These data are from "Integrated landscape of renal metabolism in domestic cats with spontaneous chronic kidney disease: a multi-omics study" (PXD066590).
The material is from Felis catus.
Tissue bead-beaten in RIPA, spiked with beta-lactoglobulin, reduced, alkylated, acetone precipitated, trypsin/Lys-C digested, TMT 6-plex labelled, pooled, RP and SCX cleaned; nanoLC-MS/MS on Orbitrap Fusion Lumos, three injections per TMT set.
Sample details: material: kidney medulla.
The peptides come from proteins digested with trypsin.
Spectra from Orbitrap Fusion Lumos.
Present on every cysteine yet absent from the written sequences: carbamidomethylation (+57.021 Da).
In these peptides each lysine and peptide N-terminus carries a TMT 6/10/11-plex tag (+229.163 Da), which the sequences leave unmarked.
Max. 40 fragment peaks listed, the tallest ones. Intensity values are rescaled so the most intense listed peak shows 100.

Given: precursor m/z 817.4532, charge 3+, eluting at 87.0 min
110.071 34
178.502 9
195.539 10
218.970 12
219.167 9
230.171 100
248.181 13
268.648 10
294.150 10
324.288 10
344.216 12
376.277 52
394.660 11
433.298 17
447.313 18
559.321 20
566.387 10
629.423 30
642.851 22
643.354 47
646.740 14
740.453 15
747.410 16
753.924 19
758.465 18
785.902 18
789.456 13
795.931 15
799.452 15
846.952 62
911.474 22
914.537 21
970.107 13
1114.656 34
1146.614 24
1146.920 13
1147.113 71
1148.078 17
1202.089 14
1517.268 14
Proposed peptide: STISEIKECADEPVGK
Reliability: 90%
Mods: only the fixed ones
Formula: C97[13C]12H183N22[15N]3O35S
Mass error: +1.4 ppm
Backbone bonds with an ion: 7 of 15
Source protein: Golgi apparatus protein 1 (GLG1, A0ABI7W0W0)
Residues: 183-198
Organism: Felis catus
Precursor neutral mass: 2449.338 Da
Peak assignments: 376.28 y1; 433.30 y2; 629.42 y4; 758.47 y5; 795.93 y10(2+); 747.41 b5; 753.92 b9(2+); 846.95 b11(2+); 911.47 b12(2+); 740.45 y5-18; 230.17 intact tag